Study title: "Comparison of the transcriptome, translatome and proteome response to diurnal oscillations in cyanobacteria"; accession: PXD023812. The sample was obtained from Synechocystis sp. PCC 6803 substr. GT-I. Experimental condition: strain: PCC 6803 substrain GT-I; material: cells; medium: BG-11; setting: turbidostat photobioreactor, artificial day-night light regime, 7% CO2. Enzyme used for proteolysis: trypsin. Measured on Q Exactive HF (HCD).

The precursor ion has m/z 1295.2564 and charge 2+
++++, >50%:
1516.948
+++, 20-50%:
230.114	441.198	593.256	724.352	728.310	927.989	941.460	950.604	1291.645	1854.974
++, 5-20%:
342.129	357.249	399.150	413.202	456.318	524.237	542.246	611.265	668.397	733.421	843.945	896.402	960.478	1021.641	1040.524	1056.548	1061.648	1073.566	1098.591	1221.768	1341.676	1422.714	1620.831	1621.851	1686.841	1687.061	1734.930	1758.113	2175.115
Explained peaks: y4 456.32; y9 950.60; y10 +A 1021.64; y12 +TV 1221.77; y15 +PVV 1516.95; y17 +GI 1687.06; b9 960.48; b10 +I 1073.57; b10-NH3 1056.55
Leading candidate: LFTQVNEAGIPVVTVAPLGNLPVIK (0.90)
Modified residues: none
Formula: C121H201N29O33
Matched intensity: 32%
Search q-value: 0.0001
Organism: Synechocystis sp.
Precursor neutral mass: 2588.498 Da